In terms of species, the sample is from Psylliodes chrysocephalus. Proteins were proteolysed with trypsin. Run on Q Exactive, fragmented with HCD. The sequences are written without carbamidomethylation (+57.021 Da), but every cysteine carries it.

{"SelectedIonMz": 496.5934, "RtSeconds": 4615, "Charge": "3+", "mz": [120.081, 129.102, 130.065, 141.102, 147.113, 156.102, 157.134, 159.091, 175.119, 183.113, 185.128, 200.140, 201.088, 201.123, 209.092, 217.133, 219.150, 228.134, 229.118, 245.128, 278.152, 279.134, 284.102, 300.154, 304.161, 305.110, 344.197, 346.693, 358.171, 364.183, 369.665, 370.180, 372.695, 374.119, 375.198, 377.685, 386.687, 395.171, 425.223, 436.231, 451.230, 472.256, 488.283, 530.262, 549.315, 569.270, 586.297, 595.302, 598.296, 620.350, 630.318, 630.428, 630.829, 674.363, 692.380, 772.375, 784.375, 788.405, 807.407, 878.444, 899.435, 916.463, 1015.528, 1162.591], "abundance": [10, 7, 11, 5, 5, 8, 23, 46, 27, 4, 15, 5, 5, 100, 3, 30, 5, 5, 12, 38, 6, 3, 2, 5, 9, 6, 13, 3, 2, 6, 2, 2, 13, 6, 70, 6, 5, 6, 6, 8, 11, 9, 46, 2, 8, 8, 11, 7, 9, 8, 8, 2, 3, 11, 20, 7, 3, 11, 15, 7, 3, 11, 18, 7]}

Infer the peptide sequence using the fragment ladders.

Precursor neutral mass is 1486.758 Da (m/z 496.5934, charge state 3+).

In the y series, reading runs from the C-terminus and begins at water plus a proton (19.018):
y1 175.119: +156.101 = R
y2 304.161: +129.042 = E
y3 375.198: +71.037 = A
y4 488.283: +113.085 = L/I
y5 674.363: +186.080 = W
y6 788.405: +114.042 = N
y7 916.463: +128.058 = Q
y8 1015.528: +99.065 = V
y9 1162.591: +147.063 = F
From the final y ion to the full peptide (MH+): 325.17 = a gap, left open

These steps get as far as <gap 325.17>FVQNWLAER, leaving the gaps open. Read L as L or I.

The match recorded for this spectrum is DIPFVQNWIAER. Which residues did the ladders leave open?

325.17 Da is DIP, whose residues add up to 325.164.
Its calculated mass is 1486.757 Da, and the precursor gives 1486.758.

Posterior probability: 0.99
Matched peaks: 201.123 -> a2; 375.198 -> y3; 159.091 -> imm W; 488.283 -> y4; 245.128 -> int(PF); 217.133 -> int(PF-CO); 175.119 -> y1; 157.134 -> int(IA-CO); 1015.528 -> y8; 185.128 -> int(IA); 344.197 -> int(PFV); 229.118 -> b2; 674.363 -> y5; 586.297 -> int(PFVQN); 788.405 -> y6; 916.463 -> y7; 120.081 -> imm F; 304.161 -> y2; 472.256 -> int(PFVQ); 1162.591 -> y9; 772.375 -> int(PFVQNW); 228.134 -> int(VQ); 200.140 -> int(VQ-CO); 201.088 -> int(AE); 899.435 -> y7-NH3; 358.171 -> y3-NH3